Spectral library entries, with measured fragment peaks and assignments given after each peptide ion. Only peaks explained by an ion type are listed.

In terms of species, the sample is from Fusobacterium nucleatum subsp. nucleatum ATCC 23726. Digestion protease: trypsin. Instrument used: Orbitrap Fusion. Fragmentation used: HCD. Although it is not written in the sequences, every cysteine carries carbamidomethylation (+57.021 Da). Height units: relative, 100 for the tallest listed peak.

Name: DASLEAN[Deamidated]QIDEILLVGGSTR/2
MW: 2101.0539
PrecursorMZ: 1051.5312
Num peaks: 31
159.076 14 a2
173.128 17 int(SL-CO)
175.119 32 y1
183.113 11 int(SL-H2O)
187.072 28 b2
199.181 36 int(IL-CO)
201.123 31 int(SL)
215.139 23 int(LE-CO)
216.098 11 int(N[Deamidated]Q-CO)
227.176 28 int(IL)
229.118 12 int(ID)
243.134 26 int(LE)
244.093 23 int(N[Deamidated]Q)
256.093 37 b3-H2O
274.104 34 b3
358.162 10 int(IDE)
369.178 22 b4-H2O
387.189 12 b4
477.241 100 y5
498.219 13 b5-H2O
516.232 15 b5
576.310 47 y6
689.396 32 y7
802.480 34 y8
915.562 19 y9
1044.603 31 y10
1159.631 57 y11
1272.714 44 y12
1400.776 20 y13
1515.805 45 y14
1586.842 29 y15
Match probability: 99%

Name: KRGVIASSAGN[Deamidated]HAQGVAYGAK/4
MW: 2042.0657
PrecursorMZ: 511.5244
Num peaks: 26
218.150 19 y2
275.172 49 y3
310.115 23 int(GN[Deamidated]H)
381.152 22 int(AGN[Deamidated]H)
413.299 36 a4
424.267 15 b4-NH3
438.235 42 y4
441.294 40 b4
501.262 40 y10++
509.273 35 y5
526.383 31 a5
554.378 35 b5
558.775 14 y11++
587.287 48 y12++
597.420 24 a6
608.341 12 y6
622.806 39 y13++
625.415 36 b6
665.363 54 y7
666.322 18 y14++
694.436 13 b7-H2O
709.839 13 y15++
712.448 16 b7
776.399 26 y8-NH3
793.421 42 y8
864.458 100 y9
Match probability: 98%